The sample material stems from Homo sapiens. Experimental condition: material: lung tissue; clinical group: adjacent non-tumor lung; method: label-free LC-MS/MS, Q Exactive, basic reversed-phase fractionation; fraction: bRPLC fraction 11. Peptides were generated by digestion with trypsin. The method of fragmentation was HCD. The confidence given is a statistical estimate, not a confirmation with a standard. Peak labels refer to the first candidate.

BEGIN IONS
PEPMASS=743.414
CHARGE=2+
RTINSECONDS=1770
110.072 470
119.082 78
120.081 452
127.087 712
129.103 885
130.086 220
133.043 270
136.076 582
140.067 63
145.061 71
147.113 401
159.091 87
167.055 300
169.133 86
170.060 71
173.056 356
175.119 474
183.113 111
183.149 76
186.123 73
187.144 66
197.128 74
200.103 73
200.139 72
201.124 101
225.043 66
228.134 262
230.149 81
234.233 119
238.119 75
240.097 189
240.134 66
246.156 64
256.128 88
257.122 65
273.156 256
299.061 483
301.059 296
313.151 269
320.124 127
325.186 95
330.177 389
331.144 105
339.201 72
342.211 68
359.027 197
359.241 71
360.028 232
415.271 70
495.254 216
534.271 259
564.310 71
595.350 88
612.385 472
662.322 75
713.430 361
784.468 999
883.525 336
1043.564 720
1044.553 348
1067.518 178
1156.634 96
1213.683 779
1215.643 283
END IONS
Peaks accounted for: 133.043 -> C(cam) immonium; 145.061 -> b1; 175.119 -> y1; 256.128 -> b2-NH3; 273.156 -> b2; 313.151 -> b3-NH3; 325.186 -> int. PVQ; 330.177 -> b3; 331.144 -> int. GLC(+57.02); 595.350 -> y5-NH3; 612.385 -> y5; 713.430 -> y6; 784.468 -> y7; 883.525 -> y8; 1043.564 -> y9; 1213.683 -> y11
Rank 1: (+43.01)-TKGLC(+57.02)VATPVQLR - 99%
Formula: C63H112N20O19S
Monoisotopic mass: 1484.8133 Da
Share of listed intensity explained: 38%
Bonds covered: 9 of 12
Neutral mass: 1484.813 Da